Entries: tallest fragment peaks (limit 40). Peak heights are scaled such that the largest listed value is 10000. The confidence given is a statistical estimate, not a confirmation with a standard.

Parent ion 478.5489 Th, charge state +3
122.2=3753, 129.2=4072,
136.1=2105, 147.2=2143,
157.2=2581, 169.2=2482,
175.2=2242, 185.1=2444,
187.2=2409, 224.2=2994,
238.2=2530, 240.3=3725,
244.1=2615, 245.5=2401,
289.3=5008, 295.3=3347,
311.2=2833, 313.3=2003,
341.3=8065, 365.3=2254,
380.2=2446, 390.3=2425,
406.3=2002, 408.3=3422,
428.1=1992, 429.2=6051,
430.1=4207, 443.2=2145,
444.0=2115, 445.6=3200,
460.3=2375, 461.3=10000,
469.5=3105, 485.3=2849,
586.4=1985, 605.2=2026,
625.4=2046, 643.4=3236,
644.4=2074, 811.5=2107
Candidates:
1. SPGS[Phospho]PVGEGTGSPPK, more likely than not
2. S[Phospho]PGSPVGEGTGSPPK, less likely
The doubt is over which residue is modified.
Protein's organism: Homo sapiens
Neutral mass: 1432.625 Da
What each peak is (top candidate): 129.2 [y1-H2O]; 147.2 [y1]; 157.2 [a2]; 185.1 [b2]; 224.2 [b3-H2O]; 244.1 [y2]; 311.2 [b4-H3PO4]; 313.3 [y7-H2O++]; 341.3 [y3]; 406.3 [y9-H2O++]; 408.3 [b5-H3PO4]; 445.6 [precursor-H3PO4+++]; 485.3 [y5]; 586.4 [y6]; 605.2 [b6]; 625.4 [y13++ or y7-H2O]; 643.4 [y7]; 811.5 [y9-H2O]

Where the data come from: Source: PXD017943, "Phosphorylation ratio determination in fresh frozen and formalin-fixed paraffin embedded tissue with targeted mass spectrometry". Origin (species): Homo sapiens. Sample conditions: material: formalin-fixed paraffin-embedded brain tissue; clinical group: normal brain. Tandem mass spectra were obtained on Orbitrap Fusion Lumos. MS2 resolution: low (0.5 m/z tolerance).